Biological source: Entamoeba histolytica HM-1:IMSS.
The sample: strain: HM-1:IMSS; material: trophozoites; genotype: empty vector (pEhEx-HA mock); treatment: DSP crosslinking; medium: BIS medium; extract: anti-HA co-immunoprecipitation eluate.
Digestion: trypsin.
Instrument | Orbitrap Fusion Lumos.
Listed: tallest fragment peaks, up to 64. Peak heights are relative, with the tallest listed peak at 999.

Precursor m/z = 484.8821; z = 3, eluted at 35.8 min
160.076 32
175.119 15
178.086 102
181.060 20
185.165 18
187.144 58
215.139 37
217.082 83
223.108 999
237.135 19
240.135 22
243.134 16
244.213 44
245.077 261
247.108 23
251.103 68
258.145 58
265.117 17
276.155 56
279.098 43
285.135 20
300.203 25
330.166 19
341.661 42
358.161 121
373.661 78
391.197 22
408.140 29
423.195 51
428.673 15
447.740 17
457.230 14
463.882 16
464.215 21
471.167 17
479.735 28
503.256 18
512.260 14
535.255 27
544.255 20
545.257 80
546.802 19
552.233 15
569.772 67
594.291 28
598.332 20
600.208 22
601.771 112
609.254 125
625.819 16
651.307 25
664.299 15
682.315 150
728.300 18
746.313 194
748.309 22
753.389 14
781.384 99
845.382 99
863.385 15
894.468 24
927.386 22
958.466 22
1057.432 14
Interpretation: SYDEIVHGM[+15.9949]EEK
ID confidence: firm
Modified residues: oxidation on M9
Formula: C61H93N15O24S
Calculated mass: 1451.6239 Da
Matched intensity: 81%
Backbone bonds with an ion: 8 of 11
Protein: UDP-glucose:glycoprotein glucosyltransferase, putative (EHI_015280, C4M0W6)
Location: 1263-1274
Order not shown by the fragments: S1-Y2, M9-E10, E11-K12
Peak annotations:
  215.139 internal-EI-CO
  217.082 internal-DE-CO
  223.108 a2
  237.135 internal-VH
  243.134 internal-EI
  245.077 internal-DE
  251.103 b2
  258.145 y2-H2O
  276.155 y2
  279.098 internal-YD
  341.661 y6-CH4SO^2
  358.161 internal-DEI
  373.661 y6^2
  391.197 y7-CH4SO^2
  408.140 internal-YDE
  423.195 y7^2
  447.740 y8-CH4SO^2
  457.230 internal-DEIV
  471.167 internal-HGM[+15.9949]E
  479.735 y8^2
  512.260 y9-CH4SO^2
  535.255 y9-H2O^2
  544.255 y9^2
  545.257 y5-CH4SO
  552.233 y4
  569.772 y10-CH4SO^2
  601.771 y10^2
  609.254 y5
  682.315 y6-CH4SO
  728.300 y6-H2O
  746.313 y6
  781.384 y7-CH4SO
  845.382 y7
  894.468 y8-CH4SO
  958.466 y8